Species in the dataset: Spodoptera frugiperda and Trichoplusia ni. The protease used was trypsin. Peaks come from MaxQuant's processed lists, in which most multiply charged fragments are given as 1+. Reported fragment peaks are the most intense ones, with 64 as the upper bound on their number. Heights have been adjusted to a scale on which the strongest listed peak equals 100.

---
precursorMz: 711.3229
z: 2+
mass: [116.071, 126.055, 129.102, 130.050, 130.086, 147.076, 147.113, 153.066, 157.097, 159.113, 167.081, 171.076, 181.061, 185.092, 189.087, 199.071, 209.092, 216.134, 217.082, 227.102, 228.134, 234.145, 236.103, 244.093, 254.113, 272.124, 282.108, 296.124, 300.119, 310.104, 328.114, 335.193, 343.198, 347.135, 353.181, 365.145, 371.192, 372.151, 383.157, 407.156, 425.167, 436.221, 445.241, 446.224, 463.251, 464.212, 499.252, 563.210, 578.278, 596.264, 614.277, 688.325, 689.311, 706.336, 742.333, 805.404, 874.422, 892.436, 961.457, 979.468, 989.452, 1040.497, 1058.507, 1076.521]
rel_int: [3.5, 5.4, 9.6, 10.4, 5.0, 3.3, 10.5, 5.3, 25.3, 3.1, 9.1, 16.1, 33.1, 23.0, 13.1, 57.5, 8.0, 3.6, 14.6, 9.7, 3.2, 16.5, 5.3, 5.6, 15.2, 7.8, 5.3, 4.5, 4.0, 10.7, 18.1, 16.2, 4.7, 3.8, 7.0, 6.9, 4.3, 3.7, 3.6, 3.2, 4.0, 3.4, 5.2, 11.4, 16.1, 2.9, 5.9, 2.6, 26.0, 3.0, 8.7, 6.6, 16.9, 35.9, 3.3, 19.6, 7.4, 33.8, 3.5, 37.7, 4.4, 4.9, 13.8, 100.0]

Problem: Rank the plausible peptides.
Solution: ESEPSSVQDQTSK 0.99

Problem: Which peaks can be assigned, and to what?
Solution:
* 147.113 = y(1)
* 234.145 = y(2)
* 335.193 = y(3)
* 463.251 = y(4)
* 578.278 = y(5)
* 706.336 = y(6)
* 805.404 = y(7)
* 892.436 = y(8)
* 979.468 = y(9)
* 1076.521 = y(10)
* 217.082 = b(2)
* 129.102 = y(1)-H2O
* 130.086 = y(1)-NH3
* 216.134 = y(2)-H2O
* 445.241 = y(4)-H2O
* 446.224 = y(4)-NH3
* 688.325 = y(6)-H2O
* 689.311 = y(6)-NH3
* 874.422 = y(8)-H2O
* 961.457 = y(9)-H2O
* 1058.507 = y(10)-H2O
* 199.071 = b(2)-H2O
* 328.114 = b(3)-H2O
* 425.167 = b(4)-H2O
* 189.087 = a(2)
* 157.097 = int. PS-CO
* 167.081 = int. PS-H2O
* 185.092 = int. PS
* 209.092 = int. EP-H2O
* 227.102 = int. EP
* 228.134 = int. VQ
* 244.093 = int. QD
* 254.113 = int. PSS-H2O
* 272.124 = int. PSS
* 371.192 = int. PSSV
* 372.151 = int. QDQ
* 499.252 = int. PSSVQ
* 614.277 = int. PSSVQD

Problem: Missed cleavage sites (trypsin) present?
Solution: The peptide contains none.

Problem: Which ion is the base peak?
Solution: m/z 1076.521 is labelled y(10), which refers to the last 10 residues (PSSVQDQTSK), charge 1+.

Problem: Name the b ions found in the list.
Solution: b2.